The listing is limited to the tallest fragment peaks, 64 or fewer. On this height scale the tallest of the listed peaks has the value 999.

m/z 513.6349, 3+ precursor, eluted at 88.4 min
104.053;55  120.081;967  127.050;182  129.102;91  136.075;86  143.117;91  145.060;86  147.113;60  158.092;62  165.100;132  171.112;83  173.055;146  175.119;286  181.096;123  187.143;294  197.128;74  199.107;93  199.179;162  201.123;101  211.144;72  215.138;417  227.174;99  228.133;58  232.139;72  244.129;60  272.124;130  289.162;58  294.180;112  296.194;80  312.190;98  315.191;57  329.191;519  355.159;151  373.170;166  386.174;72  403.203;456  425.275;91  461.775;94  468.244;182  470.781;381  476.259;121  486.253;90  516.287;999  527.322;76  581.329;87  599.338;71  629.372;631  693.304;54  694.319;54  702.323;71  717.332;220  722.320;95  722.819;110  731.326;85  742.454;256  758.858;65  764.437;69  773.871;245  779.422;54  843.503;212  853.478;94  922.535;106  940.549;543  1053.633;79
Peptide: GDVTILPTLIINNR 99%
Calculated mass: 1537.8828 Da
Observed mass: 1537.883 Da
Stretches of unproven order: G1-D2
Annotation: 175.119 is y1; 289.162 is y2; 403.203 is y3; 516.287 is y4; 629.372 is y5; 315.191 is y5(2+); 742.454 is y6; 843.503 is y7; 940.549 is y8; 470.781 is y8(2+); 1053.633 is y9; 527.322 is y9(2+); 173.055 is b2; 272.124 is b3; 373.170 is b4; 486.253 is b5; 599.338 is b6; 158.092 is y1-NH3; 386.174 is y3-NH3; 922.535 is y8-H2O; 461.775 is y8-H2O(2+); 355.159 is b4-H2O; 468.244 is b5-H2O; 581.329 is b6-H2O; 779.422 is b8-H2O; 145.060 is a2; 244.129 is a3; 171.112 is int(PT-CO); 181.096 is int(PT-H2O); 187.143 is int(TI-CO); 197.128 is int(TI-H2O); 199.107 is int(PT); 199.179 is int(IL-CO); 201.123 is int(VT); 211.144 is int(LP); 215.138 is int(TI); 227.174 is int(IL); 228.133 is int(IN); 294.180 is int(LPT-H2O); 312.190 is int(LPT); 425.275 is int(TILP)

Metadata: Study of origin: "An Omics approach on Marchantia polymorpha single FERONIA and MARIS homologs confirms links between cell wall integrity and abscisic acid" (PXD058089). Organism(s): Marchantia polymorpha. The sample: run type: fraction series; material: thallus with rhizoids; pooled conditions: Tak-1, Tak-2, Mpfer-1, Mpmri-1; extract: strong cation exchange fractionation; fraction: SCX fraction 8. The digest was prepared with trypsin. MS/MS on Q Exactive Plus, fragmentation by HCD.